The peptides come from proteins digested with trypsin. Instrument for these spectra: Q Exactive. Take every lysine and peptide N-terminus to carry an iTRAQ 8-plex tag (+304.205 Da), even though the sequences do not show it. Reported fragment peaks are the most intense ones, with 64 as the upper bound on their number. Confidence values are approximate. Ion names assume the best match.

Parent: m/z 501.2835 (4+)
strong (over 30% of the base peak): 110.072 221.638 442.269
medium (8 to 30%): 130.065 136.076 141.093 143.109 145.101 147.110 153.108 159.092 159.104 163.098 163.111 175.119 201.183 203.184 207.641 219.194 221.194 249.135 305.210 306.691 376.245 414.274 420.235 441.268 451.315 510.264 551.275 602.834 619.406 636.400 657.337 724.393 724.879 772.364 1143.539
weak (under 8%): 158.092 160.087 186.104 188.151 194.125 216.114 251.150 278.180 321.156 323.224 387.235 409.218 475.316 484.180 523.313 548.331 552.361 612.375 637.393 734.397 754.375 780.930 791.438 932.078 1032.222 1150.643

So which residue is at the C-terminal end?
The residue is arginine (R).

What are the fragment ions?
110.072 immonium H
136.076 immonium Y
158.092 y1-NH3
159.092 immonium W
175.119 y1
221.638 b1²⁺
278.180 b2²⁺
305.210 whole tag
306.691 b3²⁺
321.156 y2-NH3
409.218 y3
414.274 a1
442.269 b1
510.264 y4
548.331 int KD
602.834 y7²⁺
612.375 b3
657.337 y5
724.393 y9²⁺
772.364 y6
780.930 y10²⁺
791.438 int GWKD

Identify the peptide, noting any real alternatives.
1. HIGWKDFTAYR	99%

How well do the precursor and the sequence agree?
The calculated value is m/z 501.2834, and the resulting error is +0.2 ppm.